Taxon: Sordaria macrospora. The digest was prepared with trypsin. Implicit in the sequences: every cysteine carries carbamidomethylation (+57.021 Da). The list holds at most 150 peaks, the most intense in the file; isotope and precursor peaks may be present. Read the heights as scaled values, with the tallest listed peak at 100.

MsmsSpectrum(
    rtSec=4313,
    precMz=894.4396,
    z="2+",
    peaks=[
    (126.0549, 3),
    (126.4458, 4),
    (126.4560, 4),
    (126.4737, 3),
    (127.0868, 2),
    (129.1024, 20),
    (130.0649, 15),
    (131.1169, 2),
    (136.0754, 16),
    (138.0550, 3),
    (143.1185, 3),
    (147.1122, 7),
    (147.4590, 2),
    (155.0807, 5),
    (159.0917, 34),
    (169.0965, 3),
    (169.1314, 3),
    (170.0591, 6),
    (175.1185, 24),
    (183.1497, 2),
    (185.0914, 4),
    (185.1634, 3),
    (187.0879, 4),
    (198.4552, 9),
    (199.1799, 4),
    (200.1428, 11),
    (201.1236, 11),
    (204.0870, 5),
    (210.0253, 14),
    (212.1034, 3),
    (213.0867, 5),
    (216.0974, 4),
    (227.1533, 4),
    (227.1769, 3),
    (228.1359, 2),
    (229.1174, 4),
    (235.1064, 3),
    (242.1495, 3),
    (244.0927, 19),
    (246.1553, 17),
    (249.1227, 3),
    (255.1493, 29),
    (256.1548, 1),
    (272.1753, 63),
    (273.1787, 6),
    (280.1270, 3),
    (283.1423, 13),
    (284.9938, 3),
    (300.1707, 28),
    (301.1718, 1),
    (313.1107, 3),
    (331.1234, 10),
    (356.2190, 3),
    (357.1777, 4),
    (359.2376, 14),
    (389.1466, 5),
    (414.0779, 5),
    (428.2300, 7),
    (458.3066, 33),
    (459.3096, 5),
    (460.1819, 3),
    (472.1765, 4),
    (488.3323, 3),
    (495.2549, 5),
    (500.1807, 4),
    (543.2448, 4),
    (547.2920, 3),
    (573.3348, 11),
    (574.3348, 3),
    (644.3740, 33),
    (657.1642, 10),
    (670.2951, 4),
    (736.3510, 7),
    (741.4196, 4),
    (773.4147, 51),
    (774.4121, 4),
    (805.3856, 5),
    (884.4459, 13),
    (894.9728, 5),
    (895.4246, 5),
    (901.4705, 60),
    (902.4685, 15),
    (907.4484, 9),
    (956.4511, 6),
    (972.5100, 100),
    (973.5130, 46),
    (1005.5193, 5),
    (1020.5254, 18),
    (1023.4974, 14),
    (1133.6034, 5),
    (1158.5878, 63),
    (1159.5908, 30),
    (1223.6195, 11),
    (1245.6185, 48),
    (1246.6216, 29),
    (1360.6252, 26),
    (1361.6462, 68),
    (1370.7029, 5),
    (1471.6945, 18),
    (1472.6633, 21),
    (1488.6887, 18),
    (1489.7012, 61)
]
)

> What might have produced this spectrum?
WLQDSWAQEADVIAR
Estimated probability: 0.99
Alternative assignments: none in contention

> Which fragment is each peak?
175.12 -> y1 | 246.16 -> y2 | 359.24 -> y3 | 458.31 -> y4 | 573.33 -> y5 | 644.37 -> y6 | 773.41 -> y7 | 901.47 -> y8 | 972.51 -> y9 | 1158.59 -> y10 | 1245.62 -> y11 | 1488.69 -> y13 | 300.17 -> b2 | 428.23 -> b3 | 884.45 -> y8-NH3 | 1471.69 -> y13-NH3 | 736.35 -> y13-NH3++ | 272.18 -> a2 | 216.10 -> int QD-CO | 242.15 -> int LQ | 244.09 -> int QD | 313.11 -> int QDS-H2O | 331.12 -> int QDS | 357.18 -> int LQD | 389.15 -> int DSW | 460.18 -> int DSWA | 159.09 -> immonium W | 273.18 -> a2 13C | 301.17 -> b2 13C | 459.31 -> y4 13C | 574.33 -> y5 13C | 774.41 -> y7 13C | 902.47 -> y8 13C | 973.51 -> y9 13C | 1159.59 -> y10 13C | 1246.62 -> y11 13C